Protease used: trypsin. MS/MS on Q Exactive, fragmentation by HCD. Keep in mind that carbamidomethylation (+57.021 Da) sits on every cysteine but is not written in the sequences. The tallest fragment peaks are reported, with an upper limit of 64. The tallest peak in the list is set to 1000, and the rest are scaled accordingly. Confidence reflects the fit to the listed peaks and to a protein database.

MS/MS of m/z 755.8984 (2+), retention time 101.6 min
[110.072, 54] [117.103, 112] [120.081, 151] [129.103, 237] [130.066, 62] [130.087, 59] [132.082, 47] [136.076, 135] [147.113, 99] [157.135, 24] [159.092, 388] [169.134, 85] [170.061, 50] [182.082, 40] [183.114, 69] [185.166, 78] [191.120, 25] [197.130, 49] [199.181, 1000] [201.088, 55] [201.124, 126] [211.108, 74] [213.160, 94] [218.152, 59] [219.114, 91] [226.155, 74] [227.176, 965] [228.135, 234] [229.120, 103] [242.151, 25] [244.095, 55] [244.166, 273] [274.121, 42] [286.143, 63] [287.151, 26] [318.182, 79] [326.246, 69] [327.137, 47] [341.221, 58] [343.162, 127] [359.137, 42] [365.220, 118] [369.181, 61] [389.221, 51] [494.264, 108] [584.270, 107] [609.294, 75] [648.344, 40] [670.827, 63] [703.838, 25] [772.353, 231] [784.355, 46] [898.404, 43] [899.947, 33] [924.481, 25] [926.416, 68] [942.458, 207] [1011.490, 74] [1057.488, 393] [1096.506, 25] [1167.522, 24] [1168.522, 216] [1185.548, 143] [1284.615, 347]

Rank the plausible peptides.
IIVQDGIYDEFAK
Probability correct: 0.99

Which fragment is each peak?
147.113 -> y1, 218.152 -> y2, 365.220 -> y3, 494.264 -> y4, 609.294 -> y5, 772.353 -> y6, 942.458 -> y8, 1057.488 -> y9, 1185.548 -> y10, 1284.615 -> y11, 227.176 -> b2, 326.246 -> b3, 129.103 -> y1-H2O, 130.087 -> y1-NH3, 201.124 -> y2-NH3, 1168.522 -> y10-NH3, 584.270 -> y10-H2O++, 199.181 -> a2, 185.166 -> internal IV-CO, 191.120 -> internal FA-CO, 213.160 -> internal IV, 219.114 -> internal FA, 228.135 -> internal VQ, 244.095 -> internal QD, 286.143 -> internal DGI, 341.221 -> internal IVQ, 343.162 -> internal VQD, 120.081 -> imm. F, 136.076 -> imm. Y

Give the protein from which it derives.
Succinate-semialdehyde dehydrogenase (NEMVEDRAFT_v1g162370, A7RT61), residues 298 to 310.

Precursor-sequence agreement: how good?
Theory gives m/z 755.8930; the error is then +7.1 ppm.